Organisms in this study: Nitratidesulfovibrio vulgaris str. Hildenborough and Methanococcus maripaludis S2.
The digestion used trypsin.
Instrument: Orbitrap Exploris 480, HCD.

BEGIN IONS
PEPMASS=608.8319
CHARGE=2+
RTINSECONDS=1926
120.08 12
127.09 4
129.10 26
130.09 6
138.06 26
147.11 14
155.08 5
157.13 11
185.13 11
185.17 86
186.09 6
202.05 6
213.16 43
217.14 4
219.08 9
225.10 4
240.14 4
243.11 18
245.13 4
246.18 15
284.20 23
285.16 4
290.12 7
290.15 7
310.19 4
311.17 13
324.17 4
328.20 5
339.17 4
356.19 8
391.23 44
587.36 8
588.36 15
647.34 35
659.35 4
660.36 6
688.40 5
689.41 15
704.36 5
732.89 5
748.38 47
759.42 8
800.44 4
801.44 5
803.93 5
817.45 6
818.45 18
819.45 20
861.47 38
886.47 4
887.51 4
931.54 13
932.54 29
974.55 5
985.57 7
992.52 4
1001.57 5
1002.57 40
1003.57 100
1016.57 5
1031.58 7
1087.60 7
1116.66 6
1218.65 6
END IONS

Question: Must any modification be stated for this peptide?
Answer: No reportable modification.

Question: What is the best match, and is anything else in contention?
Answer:
1) ANGLITPFRPM - almost certain

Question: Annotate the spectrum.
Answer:
ion	m/z
y5	647.34
y5(2+)	324.17
y6	748.38
y7	861.47
y8	974.55
y9	1031.58
b2	186.09
b3	243.11
b4	356.19
b3-H2O	225.10
b4-NH3	339.17
a4	328.20
internal-GLI	284.20
internal-NGL	285.16
imm F	120.08

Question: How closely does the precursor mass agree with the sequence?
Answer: The expected m/z is 608.8290, making the error +4.8 ppm.

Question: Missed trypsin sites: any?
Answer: Missed cleavages: none.

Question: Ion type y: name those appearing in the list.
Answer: y5, y6, y7, y8 and y9.